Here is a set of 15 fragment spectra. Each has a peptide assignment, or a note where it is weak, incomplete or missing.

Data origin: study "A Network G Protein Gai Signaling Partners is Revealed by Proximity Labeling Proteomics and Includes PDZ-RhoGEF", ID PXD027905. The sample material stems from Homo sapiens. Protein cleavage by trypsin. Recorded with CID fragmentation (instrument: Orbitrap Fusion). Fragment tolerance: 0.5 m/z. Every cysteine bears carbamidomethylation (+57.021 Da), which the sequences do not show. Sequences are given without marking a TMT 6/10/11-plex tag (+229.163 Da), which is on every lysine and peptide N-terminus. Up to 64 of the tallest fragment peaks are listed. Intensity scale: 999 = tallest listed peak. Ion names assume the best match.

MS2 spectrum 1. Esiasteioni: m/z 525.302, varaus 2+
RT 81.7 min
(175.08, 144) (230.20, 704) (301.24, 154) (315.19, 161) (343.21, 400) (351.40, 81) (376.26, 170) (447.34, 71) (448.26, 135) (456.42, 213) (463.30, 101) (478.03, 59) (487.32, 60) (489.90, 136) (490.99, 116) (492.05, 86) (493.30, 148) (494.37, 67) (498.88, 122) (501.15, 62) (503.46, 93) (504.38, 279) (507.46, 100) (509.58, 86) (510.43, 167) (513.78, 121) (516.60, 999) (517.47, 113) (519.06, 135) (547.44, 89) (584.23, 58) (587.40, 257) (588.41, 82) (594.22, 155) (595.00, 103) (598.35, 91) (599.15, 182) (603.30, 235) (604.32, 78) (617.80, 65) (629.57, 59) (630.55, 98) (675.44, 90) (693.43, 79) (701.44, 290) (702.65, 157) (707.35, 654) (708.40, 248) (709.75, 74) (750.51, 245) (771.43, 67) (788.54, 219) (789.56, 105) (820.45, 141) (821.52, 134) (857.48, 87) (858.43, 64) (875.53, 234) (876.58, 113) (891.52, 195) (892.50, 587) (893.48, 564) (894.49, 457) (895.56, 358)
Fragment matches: 175.08 = y(1), 315.19 = a(1), 343.21 = b(1), 456.42 = b(2), 463.30 = y(4), 516.60 = precursor-H2O 2+, 587.40 = b(3), 588.41 = b(3) M+1, 594.22 = y(5), 701.44 = b(4), 707.35 = y(6), 708.40 = y(6) M+1, 771.43 = b(5)-NH3, 788.54 = b(5), 789.56 = b(5) M+1, 857.48 = b(6)-H2O, 875.53 = b(6), 876.58 = b(6) M+1
Likeliest peptide: ILMNSSR 0.99
Share of listed intensity explained: 38%

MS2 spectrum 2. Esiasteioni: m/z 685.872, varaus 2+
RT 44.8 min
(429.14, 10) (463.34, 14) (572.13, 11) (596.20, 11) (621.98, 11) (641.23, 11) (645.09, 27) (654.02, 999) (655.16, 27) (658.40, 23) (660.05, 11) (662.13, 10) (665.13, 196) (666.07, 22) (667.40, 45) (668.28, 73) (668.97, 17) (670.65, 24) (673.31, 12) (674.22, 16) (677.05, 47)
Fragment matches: 677.05 = precursor-H2O 2+
Likeliest peptide: ASM(+15.99)AGASSSK 0.60

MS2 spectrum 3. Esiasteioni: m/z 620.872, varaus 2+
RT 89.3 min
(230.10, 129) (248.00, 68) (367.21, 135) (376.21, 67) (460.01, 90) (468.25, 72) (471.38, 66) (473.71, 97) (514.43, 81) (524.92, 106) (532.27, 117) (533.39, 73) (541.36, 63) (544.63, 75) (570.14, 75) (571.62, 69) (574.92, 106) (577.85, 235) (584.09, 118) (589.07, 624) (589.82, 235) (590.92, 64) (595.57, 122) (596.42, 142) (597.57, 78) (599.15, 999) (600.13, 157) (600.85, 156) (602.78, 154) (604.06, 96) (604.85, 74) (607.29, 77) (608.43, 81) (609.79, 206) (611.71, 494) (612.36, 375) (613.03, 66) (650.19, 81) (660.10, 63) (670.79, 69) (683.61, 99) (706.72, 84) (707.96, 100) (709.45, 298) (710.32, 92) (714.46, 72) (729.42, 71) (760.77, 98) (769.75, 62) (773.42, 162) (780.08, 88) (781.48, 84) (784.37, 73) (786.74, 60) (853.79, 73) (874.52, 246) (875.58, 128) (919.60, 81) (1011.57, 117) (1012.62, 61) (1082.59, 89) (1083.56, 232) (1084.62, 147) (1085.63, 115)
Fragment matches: 367.21 = b(1), 468.25 = b(2), 532.27 = y(4), 596.42 = b(4), 611.71 = precursor-H2O 2+, 709.45 = b(5), 710.32 = b(5) M+1, 773.42 = y(7), 874.52 = y(8), 875.58 = y(8) M+1, 919.60 = b(7)
Likeliest peptide: HTGALPLFR 0.99
Share of listed intensity explained: 22%

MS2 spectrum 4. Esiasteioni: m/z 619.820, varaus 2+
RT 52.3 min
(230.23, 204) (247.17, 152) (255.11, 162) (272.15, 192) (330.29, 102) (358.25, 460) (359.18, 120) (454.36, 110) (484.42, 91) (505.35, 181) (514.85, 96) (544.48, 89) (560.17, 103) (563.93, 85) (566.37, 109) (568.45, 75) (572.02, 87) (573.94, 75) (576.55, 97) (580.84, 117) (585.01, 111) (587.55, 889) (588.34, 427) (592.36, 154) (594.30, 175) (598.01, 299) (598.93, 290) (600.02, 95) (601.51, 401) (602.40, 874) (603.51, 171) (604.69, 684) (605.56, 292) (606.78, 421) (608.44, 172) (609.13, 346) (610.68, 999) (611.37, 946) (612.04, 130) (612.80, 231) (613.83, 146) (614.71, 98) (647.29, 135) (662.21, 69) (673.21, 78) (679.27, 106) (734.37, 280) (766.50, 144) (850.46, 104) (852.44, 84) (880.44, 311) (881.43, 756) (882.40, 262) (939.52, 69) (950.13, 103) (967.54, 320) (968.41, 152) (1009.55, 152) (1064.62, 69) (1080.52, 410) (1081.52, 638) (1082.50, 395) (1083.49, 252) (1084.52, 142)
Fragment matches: 255.11 = y(2)-NH3, 272.15 = y(2), 330.29 = a(1), 358.25 = b(1), 359.18 = y(3), 505.35 = b(2), 560.17 = y(5), 592.36 = b(3), 610.68 = precursor-H2O 2+, 647.29 = y(6), 662.21 = b(4)-NH3, 679.27 = b(4), 734.37 = y(7), 766.50 = b(5), 852.44 = a(6), 880.44 = b(6), 881.43 = y(8), 882.40 = y(8) M+1, 939.52 = a(7), 967.54 = b(7), 968.41 = b(7) M+1, 1064.62 = b(8)
Likeliest peptide: QFSSSNSPR 0.99
Share of listed intensity explained: 33%

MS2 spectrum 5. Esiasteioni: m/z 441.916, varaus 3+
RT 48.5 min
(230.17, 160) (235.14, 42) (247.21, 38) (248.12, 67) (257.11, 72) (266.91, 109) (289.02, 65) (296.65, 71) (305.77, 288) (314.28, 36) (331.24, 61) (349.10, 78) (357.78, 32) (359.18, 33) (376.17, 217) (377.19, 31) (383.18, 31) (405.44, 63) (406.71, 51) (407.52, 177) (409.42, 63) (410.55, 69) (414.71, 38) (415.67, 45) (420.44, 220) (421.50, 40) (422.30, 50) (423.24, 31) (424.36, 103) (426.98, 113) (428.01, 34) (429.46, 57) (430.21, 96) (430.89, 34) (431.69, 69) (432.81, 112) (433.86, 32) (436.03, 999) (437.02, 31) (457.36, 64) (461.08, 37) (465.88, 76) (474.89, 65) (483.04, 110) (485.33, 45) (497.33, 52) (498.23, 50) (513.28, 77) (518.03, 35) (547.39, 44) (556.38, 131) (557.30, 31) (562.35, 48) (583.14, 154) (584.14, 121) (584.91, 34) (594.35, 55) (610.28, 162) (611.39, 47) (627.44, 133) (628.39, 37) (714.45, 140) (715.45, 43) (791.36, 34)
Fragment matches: 305.77 = y(6) 2+, 359.18 = y(4)-NH3, 376.17 = y(4), 377.19 = y(4) M+1, 420.44 = y(9) 2+, 436.03 = precursor-H2O 3+, 457.36 = a(3), 485.33 = b(3), 513.28 = y(5), 556.38 = b(4), 557.30 = b(4) M+1, 610.28 = y(6), 611.39 = y(6) M+1, 627.44 = b(5), 628.39 = b(5) M+1, 714.45 = b(6), 715.45 = b(6) M+1
Likeliest peptide: LAAAASPHSGGR 0.99
Share of listed intensity explained: 47%

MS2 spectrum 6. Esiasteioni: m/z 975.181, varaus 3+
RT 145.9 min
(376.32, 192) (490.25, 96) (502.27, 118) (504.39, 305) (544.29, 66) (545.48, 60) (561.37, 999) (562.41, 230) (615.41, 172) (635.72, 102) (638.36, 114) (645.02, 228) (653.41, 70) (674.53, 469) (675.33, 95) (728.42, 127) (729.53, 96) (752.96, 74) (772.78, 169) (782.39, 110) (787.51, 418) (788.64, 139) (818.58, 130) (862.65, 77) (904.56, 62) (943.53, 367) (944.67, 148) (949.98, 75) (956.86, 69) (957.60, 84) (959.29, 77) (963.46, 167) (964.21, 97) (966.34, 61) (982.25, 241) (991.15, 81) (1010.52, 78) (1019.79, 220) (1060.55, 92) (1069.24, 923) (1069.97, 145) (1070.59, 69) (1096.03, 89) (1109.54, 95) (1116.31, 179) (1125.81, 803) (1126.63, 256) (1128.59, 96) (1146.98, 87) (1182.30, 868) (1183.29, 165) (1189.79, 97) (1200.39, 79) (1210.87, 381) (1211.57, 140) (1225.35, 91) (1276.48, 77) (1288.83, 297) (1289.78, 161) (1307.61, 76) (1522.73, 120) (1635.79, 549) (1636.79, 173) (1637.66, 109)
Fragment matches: 376.32 = y(1), 490.25 = b(2), 504.39 = y(2), 544.29 = y(3)-NH3, 561.37 = y(3), 562.41 = y(3) M+1, 638.36 = b(9) 2+, 645.02 = y(10) 2+, 653.41 = b(3), 674.53 = y(4), 752.96 = b(11)-H2O 2+, 782.39 = b(4), 787.51 = y(5), 788.64 = y(5) M+1, 818.58 = b(12) 2+, 943.53 = y(7), 944.67 = y(7) M+1, 982.25 = b(15)-H2O 2+, 991.15 = b(15) 2+, 1010.52 = b(16)-H2O 2+, 1019.79 = b(16) 2+, 1069.24 = b(17) 2+, 1125.81 = b(18) 2+, 1128.59 = b(8), 1182.30 = b(19) 2+, 1210.87 = b(20) 2+, 1288.83 = y(10), 1289.78 = y(10) M+1, 1522.73 = b(11), 1635.79 = b(12), 1636.79 = b(12) M+1
Likeliest peptide: FIYEGSSDFSCLPTFGVIIGQK 0.99
Share of listed intensity explained: 72%

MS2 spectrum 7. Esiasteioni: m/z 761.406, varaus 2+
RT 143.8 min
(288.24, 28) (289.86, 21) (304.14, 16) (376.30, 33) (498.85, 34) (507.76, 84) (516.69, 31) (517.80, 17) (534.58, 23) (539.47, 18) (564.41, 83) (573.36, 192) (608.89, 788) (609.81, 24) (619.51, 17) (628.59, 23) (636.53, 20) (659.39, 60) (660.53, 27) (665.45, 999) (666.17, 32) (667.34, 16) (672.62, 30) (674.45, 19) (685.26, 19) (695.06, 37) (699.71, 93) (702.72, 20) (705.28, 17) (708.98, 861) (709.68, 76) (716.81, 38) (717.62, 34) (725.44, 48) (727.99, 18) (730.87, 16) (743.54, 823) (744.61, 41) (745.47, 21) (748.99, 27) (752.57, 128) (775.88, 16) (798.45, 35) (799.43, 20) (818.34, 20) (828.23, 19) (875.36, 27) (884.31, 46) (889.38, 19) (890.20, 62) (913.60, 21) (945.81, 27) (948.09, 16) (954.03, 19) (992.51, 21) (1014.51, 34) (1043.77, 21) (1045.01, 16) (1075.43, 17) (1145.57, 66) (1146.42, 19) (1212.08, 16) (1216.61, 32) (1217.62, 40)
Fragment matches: 288.24 = y(3)-H2O, 608.89 = y(6), 609.81 = y(6) M+1, 699.71 = b(4), 752.57 = precursor-H2O 2+, 798.45 = b(5), 799.43 = b(5) M+1, 913.60 = b(6), 1014.51 = b(7), 1145.57 = b(8), 1146.42 = b(8) M+1, 1216.61 = b(9)
Likeliest peptide: LEQVVDTMALSS 0.99
Share of listed intensity explained: 23%

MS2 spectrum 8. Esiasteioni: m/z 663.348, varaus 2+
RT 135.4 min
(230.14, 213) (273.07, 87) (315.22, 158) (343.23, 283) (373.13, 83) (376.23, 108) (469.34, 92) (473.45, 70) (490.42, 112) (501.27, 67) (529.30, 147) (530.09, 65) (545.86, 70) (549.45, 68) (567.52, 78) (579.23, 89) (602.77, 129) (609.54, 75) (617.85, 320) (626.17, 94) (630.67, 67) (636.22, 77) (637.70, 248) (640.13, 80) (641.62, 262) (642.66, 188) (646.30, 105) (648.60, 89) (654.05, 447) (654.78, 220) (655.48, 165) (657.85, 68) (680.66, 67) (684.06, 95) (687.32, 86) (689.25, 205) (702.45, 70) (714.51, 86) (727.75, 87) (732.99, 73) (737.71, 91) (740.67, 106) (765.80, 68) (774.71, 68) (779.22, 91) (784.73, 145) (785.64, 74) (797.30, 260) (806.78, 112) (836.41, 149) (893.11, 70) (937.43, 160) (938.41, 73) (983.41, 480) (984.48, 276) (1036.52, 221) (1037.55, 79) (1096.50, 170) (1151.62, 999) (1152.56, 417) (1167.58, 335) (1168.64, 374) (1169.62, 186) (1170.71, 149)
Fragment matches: 273.07 = y(2)-NH3, 315.22 = a(1), 343.23 = b(1), 501.27 = a(2), 529.30 = b(2), 654.05 = precursor-H2O 2+, 689.25 = b(3), 797.30 = y(6), 836.41 = b(4), 937.43 = b(5), 938.41 = b(5) M+1, 983.41 = y(7), 984.48 = y(7) M+1, 1036.52 = b(6), 1037.55 = b(6) M+1, 1151.62 = b(7), 1152.56 = b(7) M+1
Likeliest peptide: LWCFTVDR 0.99
Share of listed intensity explained: 44%

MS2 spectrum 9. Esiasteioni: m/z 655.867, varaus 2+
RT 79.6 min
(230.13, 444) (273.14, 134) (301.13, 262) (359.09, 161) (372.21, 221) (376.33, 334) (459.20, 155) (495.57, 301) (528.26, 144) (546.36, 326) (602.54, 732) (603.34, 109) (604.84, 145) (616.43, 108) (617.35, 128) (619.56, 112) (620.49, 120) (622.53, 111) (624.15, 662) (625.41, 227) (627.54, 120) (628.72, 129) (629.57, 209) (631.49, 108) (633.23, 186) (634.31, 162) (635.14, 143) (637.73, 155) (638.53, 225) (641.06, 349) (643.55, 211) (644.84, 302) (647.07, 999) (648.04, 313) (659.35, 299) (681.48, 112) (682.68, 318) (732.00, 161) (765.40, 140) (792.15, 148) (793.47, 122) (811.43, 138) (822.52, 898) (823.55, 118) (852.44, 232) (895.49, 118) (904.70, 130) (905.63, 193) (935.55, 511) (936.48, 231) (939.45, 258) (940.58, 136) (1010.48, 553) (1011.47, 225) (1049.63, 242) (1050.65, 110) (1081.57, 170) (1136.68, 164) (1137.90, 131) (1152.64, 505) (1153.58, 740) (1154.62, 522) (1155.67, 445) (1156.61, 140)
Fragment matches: 273.14 = a(1), 301.13 = b(1), 372.21 = b(2), 376.33 = y(3), 459.20 = b(3), 528.26 = b(4)-H2O, 546.36 = b(4), 647.07 = precursor-H2O 2+, 659.35 = b(5), 765.40 = y(6), 822.52 = b(6), 823.55 = b(6) M+1, 852.44 = y(7), 935.55 = b(7), 936.48 = b(7) M+1, 939.45 = y(8), 940.58 = y(8) M+1, 1010.48 = y(9), 1011.47 = y(9) M+1, 1049.63 = b(8), 1050.65 = b(8) M+1, 1136.68 = b(9)
Likeliest peptide: AASSIYINSR 0.99
Share of listed intensity explained: 40%

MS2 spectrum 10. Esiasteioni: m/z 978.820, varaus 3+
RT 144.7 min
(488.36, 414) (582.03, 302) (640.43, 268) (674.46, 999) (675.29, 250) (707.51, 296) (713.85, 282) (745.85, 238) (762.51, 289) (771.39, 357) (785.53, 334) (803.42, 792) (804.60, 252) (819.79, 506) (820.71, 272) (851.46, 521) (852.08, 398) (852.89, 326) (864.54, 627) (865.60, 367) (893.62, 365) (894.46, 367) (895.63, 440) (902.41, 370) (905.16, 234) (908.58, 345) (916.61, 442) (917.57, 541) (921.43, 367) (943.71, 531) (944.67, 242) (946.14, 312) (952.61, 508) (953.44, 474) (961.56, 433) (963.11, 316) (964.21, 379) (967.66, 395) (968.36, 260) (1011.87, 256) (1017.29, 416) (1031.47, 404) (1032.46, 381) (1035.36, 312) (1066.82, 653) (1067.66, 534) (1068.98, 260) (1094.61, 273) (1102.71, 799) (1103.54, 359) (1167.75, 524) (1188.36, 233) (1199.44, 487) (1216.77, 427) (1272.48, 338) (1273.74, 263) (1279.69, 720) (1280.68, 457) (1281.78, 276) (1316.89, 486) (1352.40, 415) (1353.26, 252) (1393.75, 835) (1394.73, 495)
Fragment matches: 488.36 = y(4), 640.43 = b(10) 2+, 674.46 = y(6), 675.29 = y(6) M+1, 707.51 = b(5), 713.85 = y(14)-H2O 2+, 762.51 = y(15)-H2O 2+, 771.39 = y(15) 2+, 803.42 = y(7), 804.60 = y(7) M+1, 893.62 = b(6), 902.41 = y(8), 952.61 = b(17) 2+, 1017.29 = b(18) 2+, 1031.47 = y(9), 1066.82 = b(19) 2+, 1102.71 = y(10), 1103.54 = y(10) M+1, 1188.36 = y(22) 2+, 1216.77 = y(23) 2+, 1272.48 = y(12) or b(23)-H2O 2+, 1279.69 = b(10), 1280.68 = b(10) M+1, 1316.89 = b(24) 2+, 1393.75 = b(11), 1394.73 = b(11) M+1
Likeliest peptide: DASGFWSSLVNPATGLAEVEGENAQR 0.99
Share of listed intensity explained: 46%

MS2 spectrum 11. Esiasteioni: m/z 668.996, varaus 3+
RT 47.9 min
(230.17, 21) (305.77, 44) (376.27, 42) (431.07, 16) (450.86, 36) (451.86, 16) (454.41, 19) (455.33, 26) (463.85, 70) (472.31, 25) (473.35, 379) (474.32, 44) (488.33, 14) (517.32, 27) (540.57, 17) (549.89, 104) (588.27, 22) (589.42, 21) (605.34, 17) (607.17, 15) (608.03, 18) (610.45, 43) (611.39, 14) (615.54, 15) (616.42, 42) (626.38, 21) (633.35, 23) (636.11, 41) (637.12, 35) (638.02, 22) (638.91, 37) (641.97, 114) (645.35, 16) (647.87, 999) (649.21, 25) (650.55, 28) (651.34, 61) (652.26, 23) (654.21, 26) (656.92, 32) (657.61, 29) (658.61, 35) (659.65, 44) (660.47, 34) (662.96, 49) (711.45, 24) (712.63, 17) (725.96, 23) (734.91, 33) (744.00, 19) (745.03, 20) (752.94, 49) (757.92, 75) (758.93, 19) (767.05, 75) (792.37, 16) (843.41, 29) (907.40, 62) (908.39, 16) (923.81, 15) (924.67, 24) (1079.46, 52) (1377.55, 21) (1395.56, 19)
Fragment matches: 305.77 = y(3) 2+, 376.27 = y(1), 455.33 = y(2)-H2O, 463.85 = y(6) 2+, 473.35 = y(2), 474.32 = y(2) M+1, 517.32 = b(3), 549.89 = y(8) 2+, 588.27 = b(9)-H2O 2+, 610.45 = y(3), 611.39 = y(3) M+1, 638.91 = b(10)-H2O 2+, 645.35 = b(4), 647.87 = b(10) 2+, 711.45 = y(4), 757.92 = b(12)-H2O 2+, 767.05 = b(12) 2+, 792.37 = b(5), 907.40 = b(6), 908.39 = b(6) M+1, 1079.46 = b(8), 1377.55 = b(11)-H2O, 1395.56 = b(11)
Likeliest peptide: ASEQM(+15.99)DGDNTTHPK 0.99
Share of listed intensity explained: 65%

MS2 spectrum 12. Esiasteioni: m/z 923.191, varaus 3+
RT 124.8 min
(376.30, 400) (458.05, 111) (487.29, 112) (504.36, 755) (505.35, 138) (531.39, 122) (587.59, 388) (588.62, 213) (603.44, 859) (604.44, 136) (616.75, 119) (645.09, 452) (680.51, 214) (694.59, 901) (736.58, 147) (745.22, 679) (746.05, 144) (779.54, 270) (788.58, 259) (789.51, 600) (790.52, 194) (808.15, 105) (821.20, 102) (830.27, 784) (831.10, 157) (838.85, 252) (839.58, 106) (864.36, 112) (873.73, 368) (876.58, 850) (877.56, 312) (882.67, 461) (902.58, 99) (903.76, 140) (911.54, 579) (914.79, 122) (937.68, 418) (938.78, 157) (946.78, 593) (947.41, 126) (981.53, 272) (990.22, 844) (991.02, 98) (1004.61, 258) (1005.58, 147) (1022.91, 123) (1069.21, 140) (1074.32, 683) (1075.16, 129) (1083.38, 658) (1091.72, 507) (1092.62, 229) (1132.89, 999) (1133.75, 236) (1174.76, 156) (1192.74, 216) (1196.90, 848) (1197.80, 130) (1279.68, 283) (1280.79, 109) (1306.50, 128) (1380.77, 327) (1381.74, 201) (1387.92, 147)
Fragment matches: 376.30 = y(1), 458.05 = b(4) 2+, 487.29 = y(2)-NH3, 504.36 = y(2), 505.35 = y(2) M+1, 531.39 = b(5) 2+, 587.59 = b(1), 603.44 = y(3), 604.44 = y(3) M+1, 645.09 = b(8) 2+, 694.59 = b(9) 2+, 745.22 = b(10) 2+, 779.54 = b(11)-H2O 2+, 788.58 = b(11) 2+ or y(13)-H2O 2+, 789.51 = y(4), 790.52 = y(4) M+1, 873.73 = b(13)-H2O 2+, 876.58 = y(5), 877.56 = y(5) M+1, 882.67 = b(13) 2+, 937.68 = b(14)-H2O 2+, 946.78 = b(14) 2+, 981.53 = b(15)-NH3 2+ or b(15)-H2O 2+, 990.22 = b(15) 2+, 1004.61 = y(6), 1005.58 = y(6) M+1, 1074.32 = b(16)-H2O 2+, 1083.38 = b(16) 2+, 1091.72 = y(7), 1092.62 = y(7) M+1, 1132.89 = b(17) 2+, 1174.76 = b(6), 1192.74 = y(8), 1196.90 = b(18) 2+, 1279.68 = y(9), 1280.79 = y(9) M+1, 1380.77 = y(10), 1381.74 = y(10) M+1, 1387.92 = b(9)
Likeliest peptide: KPTEFIGGVTSTSQSWVQK 0.99
Share of listed intensity explained: 78%

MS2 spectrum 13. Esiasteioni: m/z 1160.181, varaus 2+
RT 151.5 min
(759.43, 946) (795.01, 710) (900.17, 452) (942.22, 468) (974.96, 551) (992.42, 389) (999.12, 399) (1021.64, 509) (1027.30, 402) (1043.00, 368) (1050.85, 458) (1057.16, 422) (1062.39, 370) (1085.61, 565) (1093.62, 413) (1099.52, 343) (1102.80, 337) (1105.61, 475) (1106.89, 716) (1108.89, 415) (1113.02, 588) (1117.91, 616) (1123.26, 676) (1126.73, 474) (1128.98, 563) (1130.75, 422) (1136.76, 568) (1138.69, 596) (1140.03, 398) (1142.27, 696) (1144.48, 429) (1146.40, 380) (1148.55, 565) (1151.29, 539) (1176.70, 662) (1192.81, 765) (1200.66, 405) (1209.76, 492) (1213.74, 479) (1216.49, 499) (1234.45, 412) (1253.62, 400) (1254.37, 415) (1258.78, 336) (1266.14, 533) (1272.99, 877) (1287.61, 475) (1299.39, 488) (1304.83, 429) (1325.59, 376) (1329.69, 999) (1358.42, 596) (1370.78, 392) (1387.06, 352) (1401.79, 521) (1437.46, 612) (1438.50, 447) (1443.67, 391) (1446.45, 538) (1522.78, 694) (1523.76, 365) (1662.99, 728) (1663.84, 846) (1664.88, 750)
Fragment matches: 759.43 = b(5), 1085.61 = y(7), 1151.29 = precursor-H2O 2+, 1213.74 = y(8)
Likeliest peptide: LTEADAYLQILIEQLK 0.60

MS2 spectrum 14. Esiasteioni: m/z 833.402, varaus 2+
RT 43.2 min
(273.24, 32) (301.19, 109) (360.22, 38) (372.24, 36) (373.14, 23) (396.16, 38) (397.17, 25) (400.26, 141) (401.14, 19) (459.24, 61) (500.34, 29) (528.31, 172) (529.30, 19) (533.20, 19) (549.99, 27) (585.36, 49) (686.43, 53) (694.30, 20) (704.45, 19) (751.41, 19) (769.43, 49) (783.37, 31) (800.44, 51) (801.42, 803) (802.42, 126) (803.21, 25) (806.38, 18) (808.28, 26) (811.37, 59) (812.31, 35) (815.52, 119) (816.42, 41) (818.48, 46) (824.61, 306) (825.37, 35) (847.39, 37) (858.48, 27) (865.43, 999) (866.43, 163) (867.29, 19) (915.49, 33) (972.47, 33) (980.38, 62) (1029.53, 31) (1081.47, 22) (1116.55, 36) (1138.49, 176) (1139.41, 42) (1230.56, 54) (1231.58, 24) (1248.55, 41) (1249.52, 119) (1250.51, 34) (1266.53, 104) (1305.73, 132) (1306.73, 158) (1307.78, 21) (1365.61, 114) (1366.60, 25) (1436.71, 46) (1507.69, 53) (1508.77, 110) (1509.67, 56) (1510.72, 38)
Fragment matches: 273.24 = a(1), 301.19 = b(1), 372.24 = a(2), 400.26 = b(2), 401.14 = b(2) M+1, 500.34 = a(3), 528.31 = b(3), 529.30 = b(3) M+1, 533.20 = y(5)-NH3, 585.36 = b(4), 686.43 = b(5), 694.30 = y(7), 783.37 = b(6)-H2O, 801.42 = b(6), 802.42 = b(6) M+1, 808.28 = y(9), 824.61 = precursor-H2O 2+, 847.39 = y(10)-H2O, 858.48 = b(7), 865.43 = y(10), 866.43 = y(10) M+1, 915.49 = b(8), 972.47 = b(9), 980.38 = y(11), 1029.53 = b(10), 1081.47 = y(12), 1116.55 = b(11), 1138.49 = y(13), 1139.41 = y(13) M+1, 1230.56 = b(12), 1231.58 = b(12) M+1, 1248.55 = y(14)-H2O, 1249.52 = y(14)-NH3, 1250.51 = y(14)-NH3 M+1, 1266.53 = y(14), 1365.61 = y(15), 1366.60 = y(15) M+1
Likeliest peptide: AVQGTDGGGGSNSSSR 0.99
Share of listed intensity explained: 75%

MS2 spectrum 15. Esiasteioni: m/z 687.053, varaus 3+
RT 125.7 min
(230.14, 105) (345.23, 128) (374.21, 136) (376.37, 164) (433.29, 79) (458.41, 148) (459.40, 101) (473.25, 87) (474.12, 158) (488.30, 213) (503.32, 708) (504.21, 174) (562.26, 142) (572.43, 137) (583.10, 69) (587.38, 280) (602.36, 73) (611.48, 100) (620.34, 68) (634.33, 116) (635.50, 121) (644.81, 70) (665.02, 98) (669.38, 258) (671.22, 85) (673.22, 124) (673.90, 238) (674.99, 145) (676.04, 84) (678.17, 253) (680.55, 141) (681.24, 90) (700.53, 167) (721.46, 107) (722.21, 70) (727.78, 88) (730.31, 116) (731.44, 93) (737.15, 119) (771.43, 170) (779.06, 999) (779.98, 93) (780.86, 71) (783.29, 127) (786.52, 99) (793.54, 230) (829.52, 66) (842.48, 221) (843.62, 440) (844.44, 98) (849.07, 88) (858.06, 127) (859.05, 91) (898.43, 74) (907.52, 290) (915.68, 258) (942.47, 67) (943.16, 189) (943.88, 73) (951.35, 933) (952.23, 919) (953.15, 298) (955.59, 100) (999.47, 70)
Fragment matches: 345.23 = b(1), 374.21 = y(3), 488.30 = y(6) 2+, 503.32 = y(4), 504.21 = y(4) M+1, 587.38 = b(3), 644.81 = y(9) 2+, 680.55 = y(10) 2+, 681.24 = precursor-H2O 3+, 700.53 = b(4), 721.46 = b(9) 2+, 737.15 = y(11) 2+, 771.43 = b(5), 779.06 = b(10) 2+, 793.54 = y(12) 2+, 842.48 = b(6), 843.62 = b(11) 2+, 858.06 = y(13) 2+, 898.43 = b(12)-H2O 2+, 907.52 = b(12) 2+, 943.16 = b(13) 2+, 955.59 = b(7)
Likeliest peptide: DEILAALEKDEQAR 0.99
Share of listed intensity explained: 44%